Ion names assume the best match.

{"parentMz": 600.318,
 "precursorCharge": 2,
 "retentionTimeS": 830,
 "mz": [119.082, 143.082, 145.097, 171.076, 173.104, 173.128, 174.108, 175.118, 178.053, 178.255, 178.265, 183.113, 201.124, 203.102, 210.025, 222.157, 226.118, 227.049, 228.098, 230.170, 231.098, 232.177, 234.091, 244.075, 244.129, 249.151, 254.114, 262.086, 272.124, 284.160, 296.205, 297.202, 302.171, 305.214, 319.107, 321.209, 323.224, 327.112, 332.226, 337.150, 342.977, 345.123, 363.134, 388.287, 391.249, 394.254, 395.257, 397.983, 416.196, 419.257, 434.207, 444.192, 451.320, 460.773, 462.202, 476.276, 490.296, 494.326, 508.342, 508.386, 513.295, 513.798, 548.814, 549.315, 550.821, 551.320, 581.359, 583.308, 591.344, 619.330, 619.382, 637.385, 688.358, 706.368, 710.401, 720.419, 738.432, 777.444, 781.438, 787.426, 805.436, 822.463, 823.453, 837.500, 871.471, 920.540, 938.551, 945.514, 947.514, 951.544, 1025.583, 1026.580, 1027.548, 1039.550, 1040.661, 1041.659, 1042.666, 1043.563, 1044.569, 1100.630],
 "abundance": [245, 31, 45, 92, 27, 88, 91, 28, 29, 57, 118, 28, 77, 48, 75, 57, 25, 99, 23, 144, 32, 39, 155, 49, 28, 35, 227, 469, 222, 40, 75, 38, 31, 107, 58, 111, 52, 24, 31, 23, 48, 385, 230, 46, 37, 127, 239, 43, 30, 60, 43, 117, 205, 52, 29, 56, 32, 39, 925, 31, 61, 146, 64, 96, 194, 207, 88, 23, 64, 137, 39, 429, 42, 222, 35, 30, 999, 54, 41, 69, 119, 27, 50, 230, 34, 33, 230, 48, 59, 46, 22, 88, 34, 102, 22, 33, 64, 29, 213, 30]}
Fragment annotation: 173.128: int(TV-CO) | 183.113: int(TV-H2O) | 201.124: int(TV) | 203.102: int(TE-CO) | 231.098: int(TE) | 234.091: a2 | 244.075: b2-H2O | 262.086: b2 | 284.160: int(TVT-H2O) | 302.171: int(TVT) | 305.214: tag ion | 345.123: b3-H2O | 363.134: b3 | 419.257: y5^2 | 434.207: a4 | 444.192: b4-H2O | 451.320: y1 | 460.773: y6-H2O^2 | 462.202: b4 | 508.342: y2 | 637.385: y3 | 720.419: y4-H2O | 738.432: y4 | 837.500: y5 | 920.540: y6-H2O | 938.551: y6
Sequences that fit:
- TC[+57.0215]TVTEGK[+304.2071] (prob. 0.99)
Mods: carbamidomethylation on C2 and a TMTpro tag on K8
Matched intensity: 48%
Bonds covered: 6 of 7
Taxon: Mus musculus
Measured neutral mass: 1198.621 Da
Residues the ladder does not order: T1-C2

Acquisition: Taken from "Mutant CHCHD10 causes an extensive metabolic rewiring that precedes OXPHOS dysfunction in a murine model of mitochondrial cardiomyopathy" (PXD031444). Sample origin: Mus musculus. Enzymatic digestion was performed using trypsin. The spectra come from Orbitrap Fusion Lumos, and fragmentation was by HCD.